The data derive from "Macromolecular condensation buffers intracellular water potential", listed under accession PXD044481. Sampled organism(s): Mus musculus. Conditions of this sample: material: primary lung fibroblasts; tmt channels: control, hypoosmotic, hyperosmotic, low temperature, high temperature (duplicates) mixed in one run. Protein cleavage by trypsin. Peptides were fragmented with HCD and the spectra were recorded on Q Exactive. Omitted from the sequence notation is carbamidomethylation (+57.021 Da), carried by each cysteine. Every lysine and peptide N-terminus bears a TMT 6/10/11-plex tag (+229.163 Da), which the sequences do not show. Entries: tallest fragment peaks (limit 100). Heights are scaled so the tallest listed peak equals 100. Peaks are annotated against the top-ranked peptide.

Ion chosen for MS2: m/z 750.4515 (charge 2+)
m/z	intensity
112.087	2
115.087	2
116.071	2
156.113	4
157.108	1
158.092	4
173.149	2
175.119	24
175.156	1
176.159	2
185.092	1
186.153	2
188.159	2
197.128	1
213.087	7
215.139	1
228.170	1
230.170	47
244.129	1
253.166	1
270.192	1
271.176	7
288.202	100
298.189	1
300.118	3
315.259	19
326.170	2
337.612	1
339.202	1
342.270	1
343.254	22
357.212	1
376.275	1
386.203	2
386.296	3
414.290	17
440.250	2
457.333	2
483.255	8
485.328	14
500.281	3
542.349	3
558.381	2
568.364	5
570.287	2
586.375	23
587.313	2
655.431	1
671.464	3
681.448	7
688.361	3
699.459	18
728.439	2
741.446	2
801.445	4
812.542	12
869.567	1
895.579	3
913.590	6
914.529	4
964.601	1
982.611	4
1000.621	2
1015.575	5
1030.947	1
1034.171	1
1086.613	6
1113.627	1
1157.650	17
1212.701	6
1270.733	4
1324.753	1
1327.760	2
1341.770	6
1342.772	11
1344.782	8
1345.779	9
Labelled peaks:
- 175.119: y1+ +R
- 288.202: y2+ +L
- 500.281: y4+ +PD
- 587.313: y5+ +S
- 688.361: y6+ +T
- 801.445: y7+ +L
- 914.529: y8+ +I
- 1015.575: y9+ +T
- 1086.613: y10+ +A
- 1157.650: y11+ +A
- 343.254: b1+ +I
- 414.290: b2+ +A
- 485.328: b3+ +A
- 586.375: b4+ +T
- 699.459: b5+ +I
- 812.542: b6+ +L
- 913.590: b7+ +T
- 1000.621: b8+ +S
- 1212.701: b10+ +PD
- 157.108: y1-H2O+
- 158.092: y1-NH3+
- 270.192: y2-H2O+
- 271.176: y2-NH3+
- 386.203: y3-NH3+
- 483.255: y4-NH3+
- 570.287: y5-NH3+
- 568.364: b4-H2O+
- 681.448: b5-H2O+
- 895.579: b7-H2O+
- 982.611: b8-H2O+
- 315.259: a1+
- 386.296: a2+
- 457.333: a3+
- 558.381: a4+
- 671.464: a5+
- 741.446: p-H2O++
- 185.092: int. SP
- 197.128: int. TI-H2O
- 213.087: int. PD
- 215.139: int. TI
- 244.129: int. AAT
- 300.118: int. SPD
- 326.170: int. PDL
- 357.212: int. AATI
- 112.087: immonium R-NH3
- 230.170: whole tag
Assignment: IAATILTSPDLR (0.99)
Elemental formula: C64[13C]4H119N16[15N]O20
Monoisotopic mass: 1498.8922 Da
Bond coverage: 10 of 11
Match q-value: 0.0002
From protein: Aspartate aminotransferase, mitochondrial (Got2, P05202)
Position in protein: 326-337
Species: Mus musculus
Order taken from the database: P9-D10